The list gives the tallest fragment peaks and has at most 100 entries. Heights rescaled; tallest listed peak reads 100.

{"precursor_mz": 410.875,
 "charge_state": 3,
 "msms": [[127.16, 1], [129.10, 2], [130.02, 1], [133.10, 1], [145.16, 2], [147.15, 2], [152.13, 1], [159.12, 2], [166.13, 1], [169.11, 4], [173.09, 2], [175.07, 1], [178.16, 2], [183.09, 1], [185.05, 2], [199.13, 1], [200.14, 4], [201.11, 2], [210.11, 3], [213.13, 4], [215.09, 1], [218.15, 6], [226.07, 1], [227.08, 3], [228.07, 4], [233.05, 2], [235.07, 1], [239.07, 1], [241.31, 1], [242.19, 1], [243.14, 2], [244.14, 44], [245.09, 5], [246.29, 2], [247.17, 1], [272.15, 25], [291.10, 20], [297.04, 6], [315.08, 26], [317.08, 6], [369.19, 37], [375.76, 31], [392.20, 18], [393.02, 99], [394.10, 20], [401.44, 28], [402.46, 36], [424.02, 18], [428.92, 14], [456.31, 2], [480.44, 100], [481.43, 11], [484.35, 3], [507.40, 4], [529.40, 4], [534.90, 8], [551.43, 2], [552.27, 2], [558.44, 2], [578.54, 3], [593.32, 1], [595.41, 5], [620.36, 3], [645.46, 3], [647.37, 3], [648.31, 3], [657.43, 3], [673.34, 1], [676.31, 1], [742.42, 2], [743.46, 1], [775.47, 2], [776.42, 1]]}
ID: D(+57.02)VLAQYHEAK
Confidence: 60%
Alternatives: (+57.02)-DVLAQYHEAK [30%]
Measured neutral mass: 1229.603 Da
Peak annotations (first sequence): 147.15 [y1], 200.14 [y2-H2O], 218.15 [y2], 244.14 [a2], 272.15 [b2], 424.02 [y7 2+], 456.31 [b4], 480.44 [y8 2+], 484.35 [y4], 507.40 [b8 2+], 647.37 [y5]

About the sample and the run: The sample originates from Saccharomyces cerevisiae. Sample details: material: Snf2-GFP affinity purification; extract: GFP nanobody pull-down, in-gel trypsin digest. Protein digestion was performed with trypsin. What were the spectra measured on? Orbitrap Fusion. Fragment tolerance: 0.5 m/z.